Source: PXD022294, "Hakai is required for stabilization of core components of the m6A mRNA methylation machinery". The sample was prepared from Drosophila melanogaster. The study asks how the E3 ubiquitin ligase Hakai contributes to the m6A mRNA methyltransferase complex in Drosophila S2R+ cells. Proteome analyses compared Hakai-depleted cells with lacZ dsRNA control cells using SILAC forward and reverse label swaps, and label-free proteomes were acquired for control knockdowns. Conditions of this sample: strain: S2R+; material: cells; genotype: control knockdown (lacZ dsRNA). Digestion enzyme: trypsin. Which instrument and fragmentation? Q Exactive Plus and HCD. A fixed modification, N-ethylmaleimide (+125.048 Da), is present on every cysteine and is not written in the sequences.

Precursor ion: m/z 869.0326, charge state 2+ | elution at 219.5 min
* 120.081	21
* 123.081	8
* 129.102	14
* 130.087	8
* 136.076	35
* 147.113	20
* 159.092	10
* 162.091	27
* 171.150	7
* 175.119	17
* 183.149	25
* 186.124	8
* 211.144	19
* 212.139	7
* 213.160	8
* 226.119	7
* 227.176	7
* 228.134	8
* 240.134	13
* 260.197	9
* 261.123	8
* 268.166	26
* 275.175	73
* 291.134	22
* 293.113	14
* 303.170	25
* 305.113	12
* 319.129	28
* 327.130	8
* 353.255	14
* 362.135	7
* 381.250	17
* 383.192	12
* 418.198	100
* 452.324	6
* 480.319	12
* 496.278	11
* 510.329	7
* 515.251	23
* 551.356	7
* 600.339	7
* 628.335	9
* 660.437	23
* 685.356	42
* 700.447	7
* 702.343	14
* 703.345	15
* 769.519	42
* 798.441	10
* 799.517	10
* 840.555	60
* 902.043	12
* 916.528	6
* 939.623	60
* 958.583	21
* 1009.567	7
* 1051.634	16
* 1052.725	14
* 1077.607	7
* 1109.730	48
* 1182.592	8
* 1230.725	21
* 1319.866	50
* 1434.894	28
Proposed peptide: (+26)-IYDPLGLVAPVTVLLK
Confidence: 90%
Theoretical neutral mass: 1736.0488 Da
Mass error: +1.1 ppm
Share of listed intensity explained: 66%
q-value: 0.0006
Precursor neutral mass: 1736.051 Da
Order not shown by the fragments: I1-Y2, P10-L14
Interpreted peaks:
y1 +K: 147.113
y2 +L: 260.197
y7: 769.519
y8 +A: 840.555
y9 +V: 939.623
y11 +GL: 1109.730
y13 +PL: 1319.866
y13(2+): 660.437
y14 +D: 1434.894
b2 +(+26)-IY: 303.170
b3 +D: 418.198
b4 +P: 515.251
b5 +L: 628.335
b6 +G: 685.356
b7 +L: 798.441
y1-H2O: 129.102
y1-NH3: 130.087
a2: 275.175
a5: 600.339
PL-CO internal: 183.149
PL internal: 211.144
LV internal: 213.160
LL internal: 227.176
PLG internal: 268.166
PLGL internal: 381.250
DPLG internal: 383.192
PLGLV internal: 480.319
PVTVL internal: 510.329
PLGLVA internal: 551.356
immonium Y: 136.076